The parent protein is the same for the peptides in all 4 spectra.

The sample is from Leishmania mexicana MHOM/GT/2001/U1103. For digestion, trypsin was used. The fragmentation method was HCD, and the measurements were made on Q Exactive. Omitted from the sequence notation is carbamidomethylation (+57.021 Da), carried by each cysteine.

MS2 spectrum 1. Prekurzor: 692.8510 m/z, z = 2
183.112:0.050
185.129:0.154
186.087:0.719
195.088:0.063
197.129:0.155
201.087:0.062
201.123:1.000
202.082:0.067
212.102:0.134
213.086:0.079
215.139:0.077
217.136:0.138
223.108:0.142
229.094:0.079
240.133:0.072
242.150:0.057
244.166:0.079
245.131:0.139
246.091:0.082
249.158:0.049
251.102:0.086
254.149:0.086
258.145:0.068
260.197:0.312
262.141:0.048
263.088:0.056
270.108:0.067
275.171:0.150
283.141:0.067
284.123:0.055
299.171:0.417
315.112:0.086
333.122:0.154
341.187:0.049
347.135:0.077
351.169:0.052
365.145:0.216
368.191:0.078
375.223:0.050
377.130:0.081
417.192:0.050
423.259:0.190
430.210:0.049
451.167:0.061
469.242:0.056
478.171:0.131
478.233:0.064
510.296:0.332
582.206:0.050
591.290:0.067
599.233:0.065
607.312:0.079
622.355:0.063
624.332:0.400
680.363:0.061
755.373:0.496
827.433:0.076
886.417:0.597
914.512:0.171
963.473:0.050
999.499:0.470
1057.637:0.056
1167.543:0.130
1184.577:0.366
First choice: SIGQLMMNSYLK
P(correct): 0.99
Annotation:
  260.197 y2 +LK
  423.259 y3 +Y
  510.296 y4 +S
  624.332 y5 +N
  755.373 y6 +M
  886.417 y7 +M
  999.499 y8 +L
  1184.577 y10 +GQ
  201.123 b2 +SI
  258.145 b3 +G
  607.312 y5-NH3
  1167.543 y10-NH3
  183.112 b2-H2O
  240.133 b3-H2O
  368.191 b4-H2O
  186.087 internal GQ
  202.082 internal NS
  217.136 internal LM-CO
  223.108 internal SY-CO
  242.150 internal QL
  245.131 internal LM
  246.091 internal MN
  251.102 internal SY
  263.088 internal MM
  299.171 internal IGQ
  315.112 internal MNS-H2O
  333.122 internal MNS
  347.135 internal NSY-H2O
  365.145 internal NSY
  377.130 internal MMN
  430.210 internal GQLM
  478.233 internal NSYL

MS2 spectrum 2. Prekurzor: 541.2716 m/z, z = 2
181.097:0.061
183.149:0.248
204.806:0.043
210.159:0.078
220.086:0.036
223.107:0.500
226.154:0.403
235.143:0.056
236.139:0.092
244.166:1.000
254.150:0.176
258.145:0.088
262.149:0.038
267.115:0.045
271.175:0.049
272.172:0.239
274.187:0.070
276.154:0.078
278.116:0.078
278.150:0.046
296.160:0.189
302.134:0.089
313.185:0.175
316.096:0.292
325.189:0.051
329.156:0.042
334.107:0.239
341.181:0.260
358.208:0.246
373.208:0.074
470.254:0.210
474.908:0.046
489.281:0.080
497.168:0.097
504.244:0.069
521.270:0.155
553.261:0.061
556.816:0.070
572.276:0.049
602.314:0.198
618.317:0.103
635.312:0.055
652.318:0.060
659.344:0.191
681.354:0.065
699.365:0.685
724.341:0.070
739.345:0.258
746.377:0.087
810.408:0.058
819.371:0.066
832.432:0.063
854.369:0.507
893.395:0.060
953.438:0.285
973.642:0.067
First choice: KVDSMYNPK
P(correct): 0.99
Annotation:
  244.166 y2 +PK
  358.208 y3 +N
  521.270 y4 +Y
  652.318 y5 +M
  739.345 y6 +S
  854.369 y7 +D
  953.438 y8 +V
  724.341 b6
  226.154 y2-H2O
  341.181 y3-NH3
  504.244 y4-NH3
  210.159 b2-H2O
  325.189 b3-H2O
  302.134 internal VDS
  316.096 internal DSM-H2O
  334.107 internal DSM
  497.168 internal DSMY

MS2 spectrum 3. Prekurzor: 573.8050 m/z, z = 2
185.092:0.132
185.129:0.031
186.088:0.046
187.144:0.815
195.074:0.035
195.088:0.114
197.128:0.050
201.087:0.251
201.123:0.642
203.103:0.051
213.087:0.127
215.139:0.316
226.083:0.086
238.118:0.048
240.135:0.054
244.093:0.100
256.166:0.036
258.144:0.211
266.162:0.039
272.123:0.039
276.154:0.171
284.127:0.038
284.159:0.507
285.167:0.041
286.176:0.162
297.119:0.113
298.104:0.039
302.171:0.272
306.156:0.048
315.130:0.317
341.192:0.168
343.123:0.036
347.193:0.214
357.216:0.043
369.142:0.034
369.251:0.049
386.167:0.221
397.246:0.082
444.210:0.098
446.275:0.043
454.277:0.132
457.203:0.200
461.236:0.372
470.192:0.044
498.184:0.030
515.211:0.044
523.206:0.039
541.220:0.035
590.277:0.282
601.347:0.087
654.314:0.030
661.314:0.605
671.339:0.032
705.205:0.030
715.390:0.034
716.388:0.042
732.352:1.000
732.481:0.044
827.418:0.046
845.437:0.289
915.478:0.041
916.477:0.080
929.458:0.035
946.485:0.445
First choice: SITLAAENAEK
P(correct): 0.99
Annotation:
  276.154 y2 +EK
  347.193 y3 +A
  461.236 y4 +N
  590.277 y5 +E
  661.314 y6 +A
  732.352 y7 +A
  845.437 y8 +L
  946.485 y9 +T
  201.123 b2 +SI
  302.171 b3 +T
  258.144 y2-H2O
  444.210 y4-NH3
  827.418 y8-H2O
  929.458 y9-NH3
  284.159 b3-H2O
  397.246 b4-H2O
  185.129 internal LA
  186.088 internal NA
  187.144 internal IT-CO
  197.128 internal IT-H2O
  201.087 internal AE
  215.139 internal IT
  226.083 internal EN-H2O
  244.093 internal EN
  256.166 internal LAA
  272.123 internal AAE
  286.176 internal TLA
  297.119 internal AEN-H2O
  315.130 internal AEN
  357.216 internal TLAA
  386.167 internal AAEN

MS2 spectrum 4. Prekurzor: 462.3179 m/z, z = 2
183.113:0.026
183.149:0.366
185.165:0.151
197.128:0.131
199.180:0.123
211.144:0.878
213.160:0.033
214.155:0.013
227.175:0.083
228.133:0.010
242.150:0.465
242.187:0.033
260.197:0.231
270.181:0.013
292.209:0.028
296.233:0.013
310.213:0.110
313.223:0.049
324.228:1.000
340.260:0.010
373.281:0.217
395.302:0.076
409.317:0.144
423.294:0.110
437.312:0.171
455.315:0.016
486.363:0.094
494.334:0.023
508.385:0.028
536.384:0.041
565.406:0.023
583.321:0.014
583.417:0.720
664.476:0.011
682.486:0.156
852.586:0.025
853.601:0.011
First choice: AGLVPLLIK
P(correct): 0.99
Annotation:
  260.197 y2 +IK
  373.281 y3 +L
  486.363 y4 +L
  583.417 y5 +P
  292.209 y5++
  682.486 y6 +V
  852.586 y8 +GL
  242.150 b3 +AGL
  242.187 y2-H2O
  214.155 a3
  270.181 internal GLV
  310.213 internal LVP
  324.228 internal PLL
  340.260 internal LLI
  423.294 internal LVPL
  437.312 internal PLLI

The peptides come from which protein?
Tetratricopeptide repeat domain 39B (LMXM_29_3690, E9B1E3).

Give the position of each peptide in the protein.
SIGQLMMNSYLK (166-177), SITLAAENAEK (326-336), AGLVPLLIK (337-345), KVDSMYNPK (408-416).

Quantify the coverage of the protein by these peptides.
41 of its 581 residues (7%).